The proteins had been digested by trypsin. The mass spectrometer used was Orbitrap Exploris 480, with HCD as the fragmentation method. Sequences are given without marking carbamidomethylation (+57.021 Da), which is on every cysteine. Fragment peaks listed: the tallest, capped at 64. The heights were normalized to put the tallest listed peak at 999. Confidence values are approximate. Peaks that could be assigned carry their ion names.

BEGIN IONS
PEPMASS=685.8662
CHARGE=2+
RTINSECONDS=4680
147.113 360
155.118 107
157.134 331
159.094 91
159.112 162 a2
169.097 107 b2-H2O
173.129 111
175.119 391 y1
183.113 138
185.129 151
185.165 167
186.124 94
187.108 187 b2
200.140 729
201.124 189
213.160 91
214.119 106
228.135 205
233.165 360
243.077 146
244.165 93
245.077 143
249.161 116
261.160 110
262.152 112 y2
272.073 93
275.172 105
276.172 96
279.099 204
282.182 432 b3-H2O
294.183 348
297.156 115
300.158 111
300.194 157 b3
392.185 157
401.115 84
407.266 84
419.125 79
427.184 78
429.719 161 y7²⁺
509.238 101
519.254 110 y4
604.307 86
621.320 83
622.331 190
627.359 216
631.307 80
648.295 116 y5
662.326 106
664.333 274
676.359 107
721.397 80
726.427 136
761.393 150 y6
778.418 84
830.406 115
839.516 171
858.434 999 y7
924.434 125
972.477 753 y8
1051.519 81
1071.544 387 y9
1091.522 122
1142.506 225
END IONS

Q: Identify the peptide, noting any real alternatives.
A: VSIVNPLEQESR (very high, 99%)

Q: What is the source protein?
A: Calponin-homology (CH) domain-containing protein (A0A8R2QZP8), residues 409 to 420 (other genes whose proteins hold it: 1).

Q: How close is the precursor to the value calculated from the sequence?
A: A theoretical m/z of 685.8673 puts the error at -1.7 ppm.